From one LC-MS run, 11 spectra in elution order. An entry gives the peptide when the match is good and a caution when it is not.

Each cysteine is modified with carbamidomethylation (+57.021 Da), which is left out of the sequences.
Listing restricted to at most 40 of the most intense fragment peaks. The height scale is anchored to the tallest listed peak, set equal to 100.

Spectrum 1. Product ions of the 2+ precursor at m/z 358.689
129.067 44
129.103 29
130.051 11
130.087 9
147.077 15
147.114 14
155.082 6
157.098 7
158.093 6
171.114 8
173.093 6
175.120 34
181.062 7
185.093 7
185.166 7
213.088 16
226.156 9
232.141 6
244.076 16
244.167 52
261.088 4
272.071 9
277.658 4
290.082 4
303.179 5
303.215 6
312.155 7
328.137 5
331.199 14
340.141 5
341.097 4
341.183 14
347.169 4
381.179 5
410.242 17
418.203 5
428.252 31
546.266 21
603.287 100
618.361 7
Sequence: IGGAQN[Deamidated]R
Est. probability: 0.70
Other candidates: IGGAQ[Deamidated]NR (confidence 0.25)
Too few site-determining ions to place the modification firmly.
From protein: Macrophage migration inhibitory factor (MIF, P14174)
Labelled peaks, assuming the first:
m/z 175.120: y1
m/z 418.203: y3
m/z 546.266: y5
m/z 603.287: y6
m/z 171.114: b2
m/z 158.093: y1-NH3

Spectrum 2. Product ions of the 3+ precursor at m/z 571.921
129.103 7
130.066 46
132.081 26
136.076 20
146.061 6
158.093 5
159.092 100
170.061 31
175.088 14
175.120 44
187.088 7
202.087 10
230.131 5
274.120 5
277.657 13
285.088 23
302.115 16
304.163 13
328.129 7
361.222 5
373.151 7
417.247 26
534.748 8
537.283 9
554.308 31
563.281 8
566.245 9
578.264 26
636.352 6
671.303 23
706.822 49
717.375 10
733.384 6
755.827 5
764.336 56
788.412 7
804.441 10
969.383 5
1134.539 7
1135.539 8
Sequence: unassigned

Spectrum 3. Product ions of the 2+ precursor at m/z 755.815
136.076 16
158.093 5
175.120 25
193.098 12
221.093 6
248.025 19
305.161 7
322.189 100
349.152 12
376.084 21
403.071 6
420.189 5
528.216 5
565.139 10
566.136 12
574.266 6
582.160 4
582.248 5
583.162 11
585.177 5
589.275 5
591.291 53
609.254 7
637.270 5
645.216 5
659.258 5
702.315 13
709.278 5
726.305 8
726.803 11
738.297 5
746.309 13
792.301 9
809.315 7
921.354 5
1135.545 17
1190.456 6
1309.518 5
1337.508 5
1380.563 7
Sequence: GYQYLLEPGDFR with an iron(III) ion in place of three protons (+52.911 Da); the site is not settled
Est. probability: 0.40
Other candidates: none
Labelled peaks:
m/z 175.120: y1
m/z 322.189: y2
m/z 591.291: y5
m/z 221.093: b2
m/z 349.152: b3
m/z 158.093: y1-NH3
m/z 305.161: y2-NH3
m/z 420.189: y3-NH3
m/z 574.266: y5-NH3
m/z 193.098: a2
m/z 136.076: Imm-Y

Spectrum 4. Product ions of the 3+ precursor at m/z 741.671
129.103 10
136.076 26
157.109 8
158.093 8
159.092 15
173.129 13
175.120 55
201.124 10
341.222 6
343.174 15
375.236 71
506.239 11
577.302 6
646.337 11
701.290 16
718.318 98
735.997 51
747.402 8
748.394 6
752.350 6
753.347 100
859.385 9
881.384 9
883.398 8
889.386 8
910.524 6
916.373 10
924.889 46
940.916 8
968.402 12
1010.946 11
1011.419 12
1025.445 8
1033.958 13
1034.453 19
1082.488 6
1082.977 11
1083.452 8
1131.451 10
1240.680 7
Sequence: unknown

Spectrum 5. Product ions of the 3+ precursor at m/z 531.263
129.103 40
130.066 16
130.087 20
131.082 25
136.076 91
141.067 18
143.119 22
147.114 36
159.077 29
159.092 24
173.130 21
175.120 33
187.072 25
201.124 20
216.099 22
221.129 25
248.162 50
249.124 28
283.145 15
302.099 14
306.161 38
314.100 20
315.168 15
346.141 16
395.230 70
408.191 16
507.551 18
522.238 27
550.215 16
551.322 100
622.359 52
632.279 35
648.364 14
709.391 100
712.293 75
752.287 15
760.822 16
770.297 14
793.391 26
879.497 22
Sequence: AN[Deamidated]N[Deamidated]TFYGLSAGVFTK
Est. probability: 0.98
Other candidates: none
Theoretical neutral mass: 1590.7566 Da
From protein: Aldehyde dehydrogenase 1A1 (ALDH1A1, P00352)
Labelled peaks:
m/z 147.114: y1
m/z 248.162: y2
m/z 395.230: y3
m/z 551.322: y5
m/z 622.359: y6
m/z 709.391: y7
m/z 879.497: y9
m/z 187.072: b2
m/z 302.099: b3
m/z 550.215: b5
m/z 770.297: b7
m/z 129.103: y1-H2O
m/z 130.087: y1-NH3
m/z 752.287: b7-H2O
m/z 159.077: a2
m/z 173.130: internal LS-CO
m/z 201.124: internal LS
m/z 216.099: internal SAG
m/z 221.129: internal TF-CO
m/z 249.124: internal TF
m/z 315.168: internal SAGV
m/z 136.076: Imm-Y

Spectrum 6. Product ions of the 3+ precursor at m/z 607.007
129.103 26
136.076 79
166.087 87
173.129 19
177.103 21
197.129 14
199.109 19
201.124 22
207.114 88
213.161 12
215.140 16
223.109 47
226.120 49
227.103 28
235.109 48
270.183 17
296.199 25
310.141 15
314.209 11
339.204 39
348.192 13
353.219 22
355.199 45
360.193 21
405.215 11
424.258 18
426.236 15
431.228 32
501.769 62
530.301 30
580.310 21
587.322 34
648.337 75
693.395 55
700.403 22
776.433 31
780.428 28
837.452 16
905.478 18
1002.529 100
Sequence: AYLTVLGVPEKPQISGF
Est. probability: 0.99
Other candidates: none
Theoretical neutral mass: 1817.9927 Da
From protein: Cell adhesion molecule 2 (CADM2, Q8N3J6)
Labelled peaks:
m/z 166.087: y1
m/z 223.109: y2
m/z 310.141: y3
m/z 648.337: y6
m/z 776.433: y7
m/z 905.478: y8
m/z 1002.529: y9
m/z 501.769: y9++
m/z 235.109: b2
m/z 348.192: b3
m/z 405.215: y4-H2O
m/z 431.228: b4-H2O
m/z 530.301: b5-H2O
m/z 700.403: b7-H2O
m/z 207.114: a2
m/z 173.129: internal TV-CO
m/z 197.129: internal VP
m/z 199.109: internal PE-CO
m/z 201.124: internal TV
m/z 213.161: internal VL
m/z 215.140: internal LT
m/z 226.120: internal PQ
m/z 227.103: internal PE
m/z 270.183: internal VLG
m/z 296.199: internal LTV-H2O
m/z 314.209: internal LTV
m/z 339.204: internal PQI
m/z 355.199: internal PEK
m/z 426.236: internal PQIS
m/z 580.310: internal PEKPQ
m/z 693.395: internal PEKPQI
m/z 136.076: Imm-Y

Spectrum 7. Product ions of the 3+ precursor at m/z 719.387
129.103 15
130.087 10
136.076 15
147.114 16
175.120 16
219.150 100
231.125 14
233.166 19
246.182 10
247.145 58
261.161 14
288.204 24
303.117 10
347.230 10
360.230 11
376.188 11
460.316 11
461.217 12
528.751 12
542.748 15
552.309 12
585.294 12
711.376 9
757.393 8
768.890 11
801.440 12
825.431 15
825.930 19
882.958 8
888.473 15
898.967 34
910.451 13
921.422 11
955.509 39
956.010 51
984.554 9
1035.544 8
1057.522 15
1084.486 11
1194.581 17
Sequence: FVIFLDVKHFSPEDLTVK with a sodium ion in place of a proton (+21.982 Da) (unlocalised)
Est. probability: 0.90
Other candidates: none
From protein: Alpha-crystallin A chain (CRYAA, P02489)
Labelled peaks:
m/z 147.114: y1
m/z 246.182: y2
m/z 347.230: y3
m/z 460.316: y4
m/z 910.451: y8
m/z 1057.522: y9
m/z 1194.581: y10
m/z 711.376: y12++
m/z 768.890: y13++
m/z 825.431: y14++
m/z 898.967: y15++
m/z 955.509: y16++
m/z 247.145: b2
m/z 360.230: b3
m/z 129.103: y1-H2O
m/z 130.087: y1-NH3
m/z 219.150: a2
m/z 233.166: internal IF-CO
m/z 261.161: internal IF
m/z 376.188: internal FLD
m/z 825.930: y14++ iso1
m/z 956.010: y16++ iso1

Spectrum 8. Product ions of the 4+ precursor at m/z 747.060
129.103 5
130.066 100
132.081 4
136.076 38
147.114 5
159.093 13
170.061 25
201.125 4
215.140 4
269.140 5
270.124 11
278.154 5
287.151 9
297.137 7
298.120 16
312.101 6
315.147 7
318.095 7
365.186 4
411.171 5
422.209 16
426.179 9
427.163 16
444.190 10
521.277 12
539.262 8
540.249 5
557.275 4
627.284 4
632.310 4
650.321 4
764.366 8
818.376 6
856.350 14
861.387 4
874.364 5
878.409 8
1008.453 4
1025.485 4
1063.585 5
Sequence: no peptide assigned

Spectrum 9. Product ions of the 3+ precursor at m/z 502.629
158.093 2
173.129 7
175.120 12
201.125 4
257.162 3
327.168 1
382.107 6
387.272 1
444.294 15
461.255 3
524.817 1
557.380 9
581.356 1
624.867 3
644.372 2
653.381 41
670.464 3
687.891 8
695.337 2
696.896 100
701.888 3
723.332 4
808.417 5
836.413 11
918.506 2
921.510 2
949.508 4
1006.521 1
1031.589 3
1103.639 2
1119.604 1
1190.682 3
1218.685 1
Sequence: ISGSILNELIGLVR with a sodium ion in place of a proton (+21.982 Da); the site is not settled
Est. probability: 0.90
Other candidates: none
From protein: Cullin-associated NEDD8-dissociated protein 1 (CAND1, Q86VP6)
Labelled peaks:
m/z 175.120: y1
m/z 387.272: y3
m/z 444.294: y4
m/z 557.380: y5
m/z 670.464: y6
m/z 524.817: y9++
m/z 581.356: y10++
m/z 624.867: y11++
m/z 653.381: y12++
m/z 696.896: y13++
m/z 201.125: b2
m/z 836.413: b8
m/z 949.508: b9
m/z 1119.604: b11
m/z 158.093: y1-NH3
m/z 257.162: y2-NH3
m/z 918.506: y8-NH3
m/z 1031.589: y9-NH3
m/z 644.372: y12-H2O++
m/z 687.891: y13-H2O++
m/z 327.168: b4-H2O
m/z 173.129: a2
m/z 808.417: a8
m/z 921.510: a9

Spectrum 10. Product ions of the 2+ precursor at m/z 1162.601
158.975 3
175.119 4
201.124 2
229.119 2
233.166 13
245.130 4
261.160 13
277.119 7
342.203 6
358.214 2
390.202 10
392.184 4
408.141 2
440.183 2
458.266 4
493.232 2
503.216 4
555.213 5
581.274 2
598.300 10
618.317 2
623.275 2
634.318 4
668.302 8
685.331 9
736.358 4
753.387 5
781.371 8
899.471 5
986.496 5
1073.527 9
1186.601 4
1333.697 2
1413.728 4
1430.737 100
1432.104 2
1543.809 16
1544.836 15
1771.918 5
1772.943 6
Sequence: LFEYDLLPFLSSTISPYYR
Est. probability: 0.99
Other candidates: none
Theoretical neutral mass: 2323.1776 Da
From protein: Alpha-crystallin A chain (CRYAA, P02489)
Labelled peaks:
m/z 175.119: y1
m/z 598.300: y4
m/z 685.331: y5
m/z 899.471: y7
m/z 986.496: y8
m/z 1073.527: y9
m/z 1186.601: y10
m/z 1333.697: y11
m/z 1430.737: y12
m/z 1543.809: y13
m/z 1771.918: y15
m/z 261.160: b2
m/z 390.202: b3
m/z 668.302: b5
m/z 781.371: b6
m/z 581.274: y4-NH3
m/z 1413.728: y12-NH3
m/z 233.166: a2
m/z 753.387: a6
m/z 201.124: internal LS
m/z 229.119: internal DL
m/z 245.130: internal PF
m/z 277.119: internal FE
m/z 342.203: internal DLL
m/z 358.214: internal LPF
m/z 392.184: internal YDL
m/z 408.141: internal EYD
m/z 440.183: internal FEY
m/z 555.213: internal FEYD

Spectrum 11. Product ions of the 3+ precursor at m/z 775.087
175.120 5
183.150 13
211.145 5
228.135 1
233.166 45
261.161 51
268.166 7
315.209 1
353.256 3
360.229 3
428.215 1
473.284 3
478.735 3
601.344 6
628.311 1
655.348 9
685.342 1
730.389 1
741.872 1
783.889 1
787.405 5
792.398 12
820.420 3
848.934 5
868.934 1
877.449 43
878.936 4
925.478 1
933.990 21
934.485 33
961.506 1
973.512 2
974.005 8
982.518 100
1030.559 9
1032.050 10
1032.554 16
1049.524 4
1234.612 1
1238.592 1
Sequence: FLVPLGITNIAIDFGEQALNR with a sodium ion in place of a proton (+21.982 Da); the site is not settled
Est. probability: 0.90
Other candidates: none
From protein: Mineralization regulator ANKH (ANKH, Q9HCJ1)
Labelled peaks:
m/z 175.120: y1
m/z 473.284: y4
m/z 601.344: y5
m/z 730.389: y6
m/z 787.405: y7
m/z 934.485: y8
m/z 628.311: y11++
m/z 741.872: y13++
m/z 792.398: y14++
m/z 848.934: y15++
m/z 877.449: y16++
m/z 933.990: y17++
m/z 982.518: y18++
m/z 655.348: y18+++
m/z 1032.050: y19++
m/z 261.161: b2
m/z 360.229: b3
m/z 1238.592: y11-NH3
m/z 783.889: y14-NH3++
m/z 868.934: y16-NH3++
m/z 925.478: y17-NH3++
m/z 973.512: y18-H2O++
m/z 974.005: y18-NH3++
m/z 233.166: a2
m/z 183.150: internal PL-CO
m/z 211.145: internal PL
m/z 228.135: internal NI
m/z 268.166: internal PLG
m/z 1032.554: y19++ iso1

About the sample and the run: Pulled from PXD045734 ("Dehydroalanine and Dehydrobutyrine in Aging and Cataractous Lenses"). Species sampled: Homo sapiens. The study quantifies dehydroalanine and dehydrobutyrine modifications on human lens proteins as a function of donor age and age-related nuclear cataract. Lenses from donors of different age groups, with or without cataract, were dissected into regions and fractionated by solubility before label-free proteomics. Sample conditions: material: lens fiber cells; extract: urea-insoluble fraction. Digested with trypsin. Fragmentation: HCD; instrument: Q Exactive.